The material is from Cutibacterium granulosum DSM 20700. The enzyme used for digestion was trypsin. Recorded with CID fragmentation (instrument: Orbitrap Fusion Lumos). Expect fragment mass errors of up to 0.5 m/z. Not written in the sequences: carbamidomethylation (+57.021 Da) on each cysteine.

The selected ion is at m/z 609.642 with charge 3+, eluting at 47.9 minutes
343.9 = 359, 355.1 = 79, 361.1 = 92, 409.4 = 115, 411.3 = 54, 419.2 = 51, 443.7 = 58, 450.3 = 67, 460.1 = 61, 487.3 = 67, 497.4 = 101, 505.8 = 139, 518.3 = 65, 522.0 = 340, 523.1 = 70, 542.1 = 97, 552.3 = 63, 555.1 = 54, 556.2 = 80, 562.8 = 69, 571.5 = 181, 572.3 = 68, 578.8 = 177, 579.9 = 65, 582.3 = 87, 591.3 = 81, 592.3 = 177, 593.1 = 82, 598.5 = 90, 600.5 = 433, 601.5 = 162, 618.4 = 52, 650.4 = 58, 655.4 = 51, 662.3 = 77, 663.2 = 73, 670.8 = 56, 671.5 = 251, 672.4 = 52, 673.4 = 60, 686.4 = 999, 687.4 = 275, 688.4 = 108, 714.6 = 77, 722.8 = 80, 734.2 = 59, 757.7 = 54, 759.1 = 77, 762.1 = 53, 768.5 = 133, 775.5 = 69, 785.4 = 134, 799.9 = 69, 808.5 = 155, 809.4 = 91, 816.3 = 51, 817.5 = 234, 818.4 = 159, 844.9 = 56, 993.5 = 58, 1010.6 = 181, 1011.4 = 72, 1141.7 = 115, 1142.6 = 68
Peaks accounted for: y3 361.1, y6 686.4, y6(2+) 343.9, y7 817.5, y7(2+) 409.4, y9(2+) 522.0, y10(2+) 578.8, b5 487.3, b6 600.5, b7 671.5, b8 785.4, b10 1010.6, b10(2+) 505.8, b11 1141.7, b8-17 768.5, b11(2+) or y5-18 571.5, b6 M+1 601.5, b7 M+1 672.4, y6 M+1 687.4, y7 M+1 818.4, b10 M+1 1011.4, b11 M+1 1142.6
Candidate peptides:
1. STINAIANPQMPEVGER (0.99)
Mods: none | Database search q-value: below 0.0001 | Protein match: Polyribonucleotide nucleotidyltransferase (pnp, U1F923) | Protein positions: 639-655 | Species: Cutibacterium granulosum | Precursor neutral mass: 1825.904 Da | Residues the ladder does not order: S1-A5, P9-Q10, P12-V14, G15-R17